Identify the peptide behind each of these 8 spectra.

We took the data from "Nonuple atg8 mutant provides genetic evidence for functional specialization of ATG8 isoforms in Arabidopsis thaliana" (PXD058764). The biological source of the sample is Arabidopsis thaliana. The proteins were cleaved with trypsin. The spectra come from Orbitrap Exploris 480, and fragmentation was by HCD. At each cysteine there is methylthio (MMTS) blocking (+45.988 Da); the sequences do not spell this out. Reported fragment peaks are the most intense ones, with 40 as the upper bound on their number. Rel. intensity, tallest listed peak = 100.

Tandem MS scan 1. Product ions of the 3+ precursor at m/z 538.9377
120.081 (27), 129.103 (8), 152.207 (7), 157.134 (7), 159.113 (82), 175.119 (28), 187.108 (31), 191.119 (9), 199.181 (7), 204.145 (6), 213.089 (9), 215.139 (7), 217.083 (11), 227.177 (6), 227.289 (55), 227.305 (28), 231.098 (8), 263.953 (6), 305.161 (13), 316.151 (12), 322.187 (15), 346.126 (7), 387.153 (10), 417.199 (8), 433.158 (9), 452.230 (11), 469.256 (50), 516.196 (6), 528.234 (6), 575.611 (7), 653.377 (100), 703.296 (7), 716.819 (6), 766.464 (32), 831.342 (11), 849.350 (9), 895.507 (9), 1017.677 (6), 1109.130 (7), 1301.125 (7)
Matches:
  SVETSSEEILAFFR, probability 99%
Monoisotopic mass: 1613.7937 Da; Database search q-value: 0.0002; Observed mass: 1613.791 Da
Fragment ions: 120.081 imm. F, 159.113 a2, 175.119 y1, 187.108 b2, 199.181 int(IL-CO), 213.089 int(ET-H2O), 217.083 int(SE), 227.177 int(IL), 231.098 int(ET), 305.161 y2-NH3, 316.151 b3, 322.187 y2, 346.126 int(SEE), 417.199 b4, 433.158 int(SSEE), 452.230 y3-NH3, 469.256 y3, 653.377 y5, 766.464 y6, 831.342 b8-H2O, 849.350 b8, 895.507 y7

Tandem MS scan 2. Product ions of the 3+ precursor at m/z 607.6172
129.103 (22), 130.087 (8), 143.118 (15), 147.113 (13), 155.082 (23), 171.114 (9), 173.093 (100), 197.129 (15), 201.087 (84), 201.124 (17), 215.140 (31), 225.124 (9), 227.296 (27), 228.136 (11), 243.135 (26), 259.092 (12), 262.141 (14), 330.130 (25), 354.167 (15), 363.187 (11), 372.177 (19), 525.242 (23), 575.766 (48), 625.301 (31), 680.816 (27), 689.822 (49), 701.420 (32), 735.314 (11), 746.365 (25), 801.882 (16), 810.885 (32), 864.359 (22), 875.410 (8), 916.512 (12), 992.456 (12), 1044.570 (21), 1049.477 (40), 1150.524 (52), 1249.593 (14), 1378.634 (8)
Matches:
  AEEIEVTGKEENETDK, probability 99%
Monoisotopic mass: 1819.8323 Da; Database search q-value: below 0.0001; Observed mass: 1819.830 Da
Fragment ions: 129.103 y1-H2O, 130.087 y1-NH3, 147.113 y1, 173.093 a2, 201.087 b2, 201.124 int(VT), 215.140 int(EI-CO), 225.124 int(EI-H2O), 243.135 int(EI), 259.092 int(EE), 262.141 y2, 330.130 b3, 354.167 int(EEI-H2O), 363.187 y3, 372.177 int(EEI), 525.242 y9++, 575.766 y10++, 625.301 y11++, 680.816 y12-H2O++, 689.822 y12++, 735.314 y6, 746.365 y13++, 801.882 y14-H2O++, 810.885 y14++, 864.359 y7, 875.410 y15++, 992.456 y8, 1049.477 y9, 1150.524 y10, 1249.593 y11, 1378.634 y12

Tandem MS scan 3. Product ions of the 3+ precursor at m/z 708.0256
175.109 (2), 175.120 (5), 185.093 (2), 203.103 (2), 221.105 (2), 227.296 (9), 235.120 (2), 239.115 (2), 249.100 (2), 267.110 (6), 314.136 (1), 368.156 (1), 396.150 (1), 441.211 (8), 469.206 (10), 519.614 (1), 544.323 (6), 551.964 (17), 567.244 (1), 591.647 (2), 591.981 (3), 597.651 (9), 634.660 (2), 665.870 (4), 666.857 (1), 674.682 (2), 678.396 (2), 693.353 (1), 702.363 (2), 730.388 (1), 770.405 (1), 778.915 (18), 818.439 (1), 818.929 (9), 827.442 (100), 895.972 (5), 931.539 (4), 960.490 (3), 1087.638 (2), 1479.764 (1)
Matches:
  TTEHPPEQDRPGVIGSVFR, probability 99%
Monoisotopic mass: 2121.0603 Da; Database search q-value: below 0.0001; Observed mass: 2121.055 Da
Fragment ions: 175.109 a2, 175.120 y1, 185.093 b2-H2O, 203.103 b2, 235.120 int(HP), 239.115 int(EH-CO), 249.100 int(EH-H2O), 267.110 int(EH), 314.136 b3-H2O, 368.156 int(TEH), 441.211 a4, 469.206 b4, 544.323 y10++, 567.244 int(PPEQD), 597.651 y16+++, 665.870 y12++, 678.396 y6, 730.388 y13++, 770.405 y14-NH3++, 778.915 y14++, 818.439 y15-H2O++, 818.929 y15-NH3++, 827.442 y15++, 895.972 y16++, 931.539 y9, 960.490 y17++, 1087.638 y10

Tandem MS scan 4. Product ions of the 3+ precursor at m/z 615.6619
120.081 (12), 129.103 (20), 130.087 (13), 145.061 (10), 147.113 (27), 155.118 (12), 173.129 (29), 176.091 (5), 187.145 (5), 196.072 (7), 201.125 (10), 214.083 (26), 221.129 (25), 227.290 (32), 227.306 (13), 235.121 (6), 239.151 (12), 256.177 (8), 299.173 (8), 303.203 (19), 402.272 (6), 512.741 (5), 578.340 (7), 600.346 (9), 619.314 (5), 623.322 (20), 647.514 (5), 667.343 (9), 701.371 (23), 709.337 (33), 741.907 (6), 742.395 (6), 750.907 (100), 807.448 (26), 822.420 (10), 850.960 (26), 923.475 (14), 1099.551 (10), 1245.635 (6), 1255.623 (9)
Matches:
  GSSIVRPPQTIGCTVGVK, probability 99%
Monoisotopic mass: 1843.9648 Da; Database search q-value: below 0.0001; Observed mass: 1843.964 Da
Fragment ions: 129.103 y1-H2O, 130.087 y1-NH3, 145.061 b2, 147.113 y1, 173.129 int(SI-CO), 201.125 int(SI), 214.083 b3-H2O, 256.177 int(VR), 303.203 y3, 402.272 y4, 600.346 b6, 623.322 y12++, 701.371 y13++, 709.337 y7, 741.907 y14-H2O++, 742.395 y14-NH3++, 750.907 y14++, 807.448 y15++, 822.420 y8, 850.960 y16++, 923.475 y9, 1245.635 y12

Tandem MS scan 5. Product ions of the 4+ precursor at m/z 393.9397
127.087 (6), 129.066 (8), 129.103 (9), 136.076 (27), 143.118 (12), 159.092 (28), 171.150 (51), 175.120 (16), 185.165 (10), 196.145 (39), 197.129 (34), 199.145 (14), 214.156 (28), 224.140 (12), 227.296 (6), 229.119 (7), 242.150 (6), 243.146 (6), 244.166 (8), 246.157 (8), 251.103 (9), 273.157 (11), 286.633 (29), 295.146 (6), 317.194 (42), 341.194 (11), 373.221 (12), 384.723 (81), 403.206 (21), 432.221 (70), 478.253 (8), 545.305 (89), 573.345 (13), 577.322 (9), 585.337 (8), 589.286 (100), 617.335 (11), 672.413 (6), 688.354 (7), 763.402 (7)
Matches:
  KNSMADYWVHHGK, probability 90%
Monoisotopic mass: 1571.7303 Da; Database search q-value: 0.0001; Observed mass: 1571.730 Da
Fragment ions: 129.103 y1-H2O, 136.076 imm. Y, 159.092 imm. W, 243.146 b2, 341.194 y3, 478.253 y4, 577.322 y5, 763.402 y6

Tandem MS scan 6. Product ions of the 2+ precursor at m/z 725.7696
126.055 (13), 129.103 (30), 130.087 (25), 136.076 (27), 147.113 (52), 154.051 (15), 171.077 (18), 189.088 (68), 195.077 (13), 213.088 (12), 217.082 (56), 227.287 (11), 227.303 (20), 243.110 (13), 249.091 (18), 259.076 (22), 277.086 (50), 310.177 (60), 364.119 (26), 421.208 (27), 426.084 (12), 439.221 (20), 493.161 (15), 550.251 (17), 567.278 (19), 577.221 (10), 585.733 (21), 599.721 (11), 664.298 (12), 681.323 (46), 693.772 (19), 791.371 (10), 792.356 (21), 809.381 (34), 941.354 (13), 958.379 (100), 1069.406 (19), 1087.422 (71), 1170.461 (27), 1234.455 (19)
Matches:
  SEM[+15.9949]ECQNQEYK, probability 99%
Monoisotopic mass: 1449.5211 Da; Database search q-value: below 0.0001; Observed mass: 1449.525 Da
Fragment ions: 129.103 y1-H2O, 130.087 y1-NH3, 136.076 imm. Y, 147.113 y1, 189.088 a2, 217.082 b2, 243.110 int(QN), 249.091 int(EM[+15.9949]-CO), 259.076 int(EM[+15.9949]-H2O), 277.086 int(EM[+15.9949]), 310.177 y2, 364.119 b3, 421.208 y3-H2O, 426.084 int(M[+15.9949]EC), 439.221 y3, 493.161 b4, 550.251 y4-NH3, 567.278 y4, 664.298 y5-NH3, 681.323 y5, 693.772 precursor-CH4SO++, 791.371 y6-H2O, 792.356 y6-NH3, 809.381 y6, 941.354 y7-NH3, 958.379 y7, 1069.406 y8-H2O, 1087.422 y8, 1170.461 y9-CH4SO, 1234.455 y9

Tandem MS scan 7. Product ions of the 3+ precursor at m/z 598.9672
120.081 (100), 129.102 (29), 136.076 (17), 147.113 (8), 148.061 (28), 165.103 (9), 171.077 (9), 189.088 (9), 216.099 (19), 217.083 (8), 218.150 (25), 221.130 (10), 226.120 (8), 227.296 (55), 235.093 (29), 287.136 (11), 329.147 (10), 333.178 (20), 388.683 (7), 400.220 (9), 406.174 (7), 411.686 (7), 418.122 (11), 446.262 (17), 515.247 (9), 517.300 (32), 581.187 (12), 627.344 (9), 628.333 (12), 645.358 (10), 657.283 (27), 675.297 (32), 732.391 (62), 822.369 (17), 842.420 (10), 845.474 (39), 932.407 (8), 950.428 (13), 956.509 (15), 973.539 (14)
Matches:
  DKDSQTFQLSQALDAK, probability 99%
Monoisotopic mass: 1793.8796 Da; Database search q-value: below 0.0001; Observed mass: 1793.880 Da
Fragment ions: 120.081 imm. F, 129.102 y1-H2O, 147.113 y1, 171.077 b3-H2O++, 216.099 int(SQ), 218.150 y2, 226.120 b2-H2O, 287.136 int(SQA), 329.147 b6-H2O++, 333.178 y3, 400.220 int(LSQA), 411.686 b7++, 446.262 y4, 517.300 y5, 627.344 y6-H2O, 628.333 y6-NH3, 645.358 y6, 657.283 b6-H2O, 675.297 b6, 732.391 y7, 822.369 b7, 845.474 y8, 932.407 b8-H2O, 950.428 b8, 956.509 y9-NH3, 973.539 y9

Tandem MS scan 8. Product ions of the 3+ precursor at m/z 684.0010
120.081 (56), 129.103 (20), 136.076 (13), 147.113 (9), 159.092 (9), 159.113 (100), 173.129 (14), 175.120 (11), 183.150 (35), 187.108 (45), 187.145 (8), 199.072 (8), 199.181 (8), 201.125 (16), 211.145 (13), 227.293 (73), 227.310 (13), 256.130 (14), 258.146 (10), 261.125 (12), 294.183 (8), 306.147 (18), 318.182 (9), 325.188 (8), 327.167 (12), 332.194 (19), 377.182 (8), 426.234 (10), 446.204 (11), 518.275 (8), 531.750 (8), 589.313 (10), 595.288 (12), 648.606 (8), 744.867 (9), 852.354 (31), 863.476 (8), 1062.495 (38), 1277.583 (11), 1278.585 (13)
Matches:
  SVSAFAPITNPINCAWGQK, probability 90%
Monoisotopic mass: 2048.9812 Da; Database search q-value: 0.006; Observed mass: 2048.981 Da
Fragment ions: 120.081 imm. F, 129.103 y1-H2O, 147.113 y1, 159.092 imm. W, 159.113 a2, 183.150 int(PI-CO), 187.108 b2, 211.145 int(PI), 256.130 b3-H2O, 258.146 y2-NH3, 306.147 int(SAF), 325.188 int(NPI), 327.167 b4-H2O, 332.194 y3, 377.182 int(SAFA), 426.234 int(PITN), 518.275 y4, 531.750 y9++, 589.313 y5, 852.354 y7, 1062.495 y9, 1277.583 y11, 1278.585 y11 isotope